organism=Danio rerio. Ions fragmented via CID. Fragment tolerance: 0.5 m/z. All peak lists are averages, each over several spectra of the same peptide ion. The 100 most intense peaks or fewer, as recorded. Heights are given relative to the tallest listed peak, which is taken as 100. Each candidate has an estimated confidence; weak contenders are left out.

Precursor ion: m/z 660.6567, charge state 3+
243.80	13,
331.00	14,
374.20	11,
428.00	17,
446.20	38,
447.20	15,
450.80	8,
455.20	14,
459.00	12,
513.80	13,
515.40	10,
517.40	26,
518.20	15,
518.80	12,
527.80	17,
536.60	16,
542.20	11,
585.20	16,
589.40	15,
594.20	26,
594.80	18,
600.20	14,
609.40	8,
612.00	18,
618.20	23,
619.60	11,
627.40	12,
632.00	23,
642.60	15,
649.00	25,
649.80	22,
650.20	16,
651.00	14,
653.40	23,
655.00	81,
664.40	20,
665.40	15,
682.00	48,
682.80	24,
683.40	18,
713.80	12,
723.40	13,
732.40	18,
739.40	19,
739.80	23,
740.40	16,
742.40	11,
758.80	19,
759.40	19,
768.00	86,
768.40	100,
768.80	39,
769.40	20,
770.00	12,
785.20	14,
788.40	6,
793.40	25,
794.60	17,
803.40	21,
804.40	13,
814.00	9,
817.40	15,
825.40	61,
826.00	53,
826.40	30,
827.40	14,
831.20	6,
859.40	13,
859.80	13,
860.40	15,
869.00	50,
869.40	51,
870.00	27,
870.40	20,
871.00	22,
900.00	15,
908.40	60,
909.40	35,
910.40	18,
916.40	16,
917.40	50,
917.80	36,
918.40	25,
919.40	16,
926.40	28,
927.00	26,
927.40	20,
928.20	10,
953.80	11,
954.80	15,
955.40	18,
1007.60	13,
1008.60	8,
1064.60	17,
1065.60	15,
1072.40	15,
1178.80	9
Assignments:
y5 517.40
y6 +F 664.40
y7 +E 793.40
y8 +D 908.40
y9 +V 1007.60
y10 +G 1064.60
y11++ +I 589.40
y12++ +K 653.40
y13++ +G 682.00
y14++ +D 739.40
y16++ +DG 825.40
y17++ +S 869.40
y18++ +D 926.40
b4 331.00
b7 +DGD 618.20
b9 +GK 803.40
b10 +I 916.40
b10++ 459.00
b12 +GV 1072.40
b13++ +D 594.20
b15++ +EF 732.40
b19++ 917.40
b7-H2O 600.20
y4 or b5 446.20
y15++ or b16++ 768.00
y19++ or b11-H2O 955.40
precursor-H2O+++ 655.00
b9 isotope 804.40
y8 isotope 909.40
y9 isotope 1008.60
Proposed sequence: AGDSDGDGKIGVDEFASLVK [very high]
Modified residues: none
Elemental formula: C84H134N22O33
Bonds covered: 14 of 19